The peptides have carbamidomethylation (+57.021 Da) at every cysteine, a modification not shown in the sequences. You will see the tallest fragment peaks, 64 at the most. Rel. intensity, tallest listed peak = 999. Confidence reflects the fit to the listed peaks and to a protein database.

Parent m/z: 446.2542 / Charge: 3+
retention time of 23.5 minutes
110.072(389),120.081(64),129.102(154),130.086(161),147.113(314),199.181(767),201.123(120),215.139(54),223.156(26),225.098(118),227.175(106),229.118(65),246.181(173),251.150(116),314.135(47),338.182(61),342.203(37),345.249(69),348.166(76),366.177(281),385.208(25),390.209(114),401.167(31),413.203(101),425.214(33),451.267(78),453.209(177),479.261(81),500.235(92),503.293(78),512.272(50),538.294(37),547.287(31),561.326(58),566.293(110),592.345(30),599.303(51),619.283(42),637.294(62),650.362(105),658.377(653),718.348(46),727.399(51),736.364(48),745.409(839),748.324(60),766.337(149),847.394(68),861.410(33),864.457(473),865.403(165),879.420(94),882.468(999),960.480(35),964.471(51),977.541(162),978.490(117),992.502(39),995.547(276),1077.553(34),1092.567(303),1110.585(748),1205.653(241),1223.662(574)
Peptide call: LIDLHSPSEVVK (prob. 99%)
Mods: none
Elemental formula: C60H101N15O19
Precursor error: +0.7 ppm
Bonds covered: 10 of 11
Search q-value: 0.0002
Organism: Acanthamoeba castellanii
Observed mass: 1335.741 Da
Stretches of unproven order: S8-E9
Marked peaks: [(147.113, "y1"), (246.181, "y2"), (345.249, "y3"), (561.326, "y5"), (658.377, "y6"), (745.409, "y7"), (882.468, "y8"), (995.547, "y9"), (1110.585, "y10"), (1223.662, "y11"), (227.175, "b2"), (342.203, "b3"), (592.345, "b5"), (992.502, "b9"), (129.102, "y1-H2O"), (130.086, "y1-NH3"), (727.399, "y7-H2O"), (864.457, "y8-H2O"), (977.541, "y9-H2O"), (1092.567, "y10-H2O"), (1205.653, "y11-H2O"), (199.181, "a2"), (201.123, "int ID-CO"), (223.156, "int LH-CO"), (225.098, "int HS"), (229.118, "int ID"), (251.150, "int LH"), (314.135, "int PSE"), (338.182, "int LHS"), (366.177, "int DLH"), (401.167, "int SPSE"), (413.203, "int PSEV"), (453.209, "int DLHS"), (479.261, "int IDLH"), (512.272, "int PSEVV"), (110.072, "immonium H")]

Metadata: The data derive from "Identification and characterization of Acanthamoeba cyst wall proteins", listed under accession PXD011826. Sample: Acanthamoeba castellanii str. Neff. Proteomic identification of cyst wall proteins of Acanthamoeba castellanii from purified mature cyst walls. Biological replicates were digested in solution or in gel with trypsin or chymotrypsin and analysed by LC-MS/MS to identify lectin families. Sample details: strain: Neff; material: purified mature cyst walls. Digestion was done with trypsin.